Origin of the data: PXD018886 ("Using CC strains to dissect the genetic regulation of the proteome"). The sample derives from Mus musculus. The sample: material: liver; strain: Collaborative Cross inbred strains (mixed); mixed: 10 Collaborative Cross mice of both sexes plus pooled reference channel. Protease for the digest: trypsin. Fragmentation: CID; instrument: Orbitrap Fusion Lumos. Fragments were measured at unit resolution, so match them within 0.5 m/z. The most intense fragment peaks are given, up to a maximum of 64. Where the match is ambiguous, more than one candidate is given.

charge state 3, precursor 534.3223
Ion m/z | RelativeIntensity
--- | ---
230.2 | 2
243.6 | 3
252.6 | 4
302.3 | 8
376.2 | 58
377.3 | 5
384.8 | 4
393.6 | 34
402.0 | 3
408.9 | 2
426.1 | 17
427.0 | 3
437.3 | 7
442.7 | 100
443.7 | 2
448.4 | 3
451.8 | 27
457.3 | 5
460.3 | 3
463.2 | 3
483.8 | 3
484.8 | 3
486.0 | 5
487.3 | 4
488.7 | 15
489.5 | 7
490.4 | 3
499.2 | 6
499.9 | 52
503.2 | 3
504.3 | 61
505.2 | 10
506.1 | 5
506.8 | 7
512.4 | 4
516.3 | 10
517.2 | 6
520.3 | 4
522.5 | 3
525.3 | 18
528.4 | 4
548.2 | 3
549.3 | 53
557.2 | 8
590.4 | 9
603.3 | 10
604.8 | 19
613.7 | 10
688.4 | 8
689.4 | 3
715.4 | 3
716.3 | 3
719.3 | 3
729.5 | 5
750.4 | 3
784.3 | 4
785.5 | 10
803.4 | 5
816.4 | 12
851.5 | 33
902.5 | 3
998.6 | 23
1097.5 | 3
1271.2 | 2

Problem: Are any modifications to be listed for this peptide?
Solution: Yes. What should be reported: a TMT 6/10/11-plex tag on the N-terminus and a TMT 6/10/11-plex tag on K9.

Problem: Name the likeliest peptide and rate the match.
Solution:
1) [+229.1629]-TLPFYFVQK[+229.1629], 99%

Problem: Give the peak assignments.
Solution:
252.6: y2^2
302.3: y3^2
376.2: y1
377.3: y1 iso1
426.1: b5^2 or b2-H2O
457.3: y5^2
487.3: y2-NH3
499.9: b6^2
504.3: y2
505.2: y2 iso1
549.3: b7^2
603.3: y3
604.8: b8-H2O^2 or b8-NH3^2
613.7: b8^2
688.4: b4
689.4: b4 iso1
750.4: y4
851.5: b5
998.6: b6
1097.5: b7

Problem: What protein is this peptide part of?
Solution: Protein mono-ADP-ribosyltransferase PARP12 (Parp12, Q8BZ20), residues 530 to 538.

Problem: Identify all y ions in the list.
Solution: y1, y2, y3, y4 and y5.